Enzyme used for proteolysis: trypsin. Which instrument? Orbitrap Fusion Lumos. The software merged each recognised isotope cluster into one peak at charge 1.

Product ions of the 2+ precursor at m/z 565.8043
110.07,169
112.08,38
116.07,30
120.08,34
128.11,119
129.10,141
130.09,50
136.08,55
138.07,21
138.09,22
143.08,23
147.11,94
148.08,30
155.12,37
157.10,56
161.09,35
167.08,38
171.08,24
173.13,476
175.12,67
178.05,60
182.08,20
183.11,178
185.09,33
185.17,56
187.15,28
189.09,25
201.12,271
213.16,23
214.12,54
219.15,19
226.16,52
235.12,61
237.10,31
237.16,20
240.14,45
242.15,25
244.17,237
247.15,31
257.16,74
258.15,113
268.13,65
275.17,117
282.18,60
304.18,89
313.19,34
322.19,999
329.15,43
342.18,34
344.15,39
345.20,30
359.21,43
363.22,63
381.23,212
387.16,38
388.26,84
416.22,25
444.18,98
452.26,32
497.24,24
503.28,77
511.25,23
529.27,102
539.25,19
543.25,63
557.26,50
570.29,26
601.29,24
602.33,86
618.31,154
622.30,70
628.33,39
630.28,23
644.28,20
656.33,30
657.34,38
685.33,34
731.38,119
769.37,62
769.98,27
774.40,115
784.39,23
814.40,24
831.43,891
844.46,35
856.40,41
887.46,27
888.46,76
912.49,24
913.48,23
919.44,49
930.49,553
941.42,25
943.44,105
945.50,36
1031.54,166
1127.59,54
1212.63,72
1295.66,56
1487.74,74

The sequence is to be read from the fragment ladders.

Precursor: m/z 565.8043; charge: 2+; neutral mass: 1129.594 Da.

Reading the y ions from the C-terminus, with water plus a proton (19.018) as the start:
y1 147.11: +128.09 = K
y2 275.17: +128.06 = Q
y3 388.26: +113.09 = L/I
y4 503.28: +115.02 = D
y5 618.31: +115.03 = D
y? 774.40: +156.09 = perhaps R, or G + V (order unknown)
y? 831.43: +57.03 = G
y? 930.49: +99.06 = V
y? 1031.54: +101.05 = T
From: last y ion; to: whole peptide (MH+); difference: 99.06 = V

b ions, from the N-terminus, starting at a proton (1.007):
b2 201.12: +200.11 = perhaps L/I + S, or T + V (order unknown)
b? 628.33: +427.21 = a gap (residues unknown)

What the steps support is VTVG<gap 156.09>DDLQK; they leave the rest open. Each L may be isoleucine.

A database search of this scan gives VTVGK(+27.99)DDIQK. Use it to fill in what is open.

156.09 Da is K(+27.99), whose residues add up to 156.090.
Total: 1129.598 Da calculated, 1129.594 Da from the precursor.

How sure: highly likely
Assigned peaks:
129.10  y1-H2O
130.09  y1-NH3
147.11  y1
157.10  VG internal
173.13  a2
183.11  b2-H2O
201.12  b2
214.12  GK(+27.99) internal
242.15  IQ internal
257.16  y2-H2O
258.15  y2-NH3
275.17  y2
282.18  b3-H2O
313.19  VGK(+27.99) internal
329.15  GK(+27.99)D internal
344.15  DDI internal
387.16  K(+27.99)DD internal
388.26  y3
416.22  y7^2
444.18  GK(+27.99)DD internal
503.28  y4
601.29  y5-NH3
618.31  y5
628.33  b6
774.40  y6
814.40  y7-NH3
831.43  y7
912.49  y8-H2O
913.48  y8-NH3
930.49  y8
1031.54  y9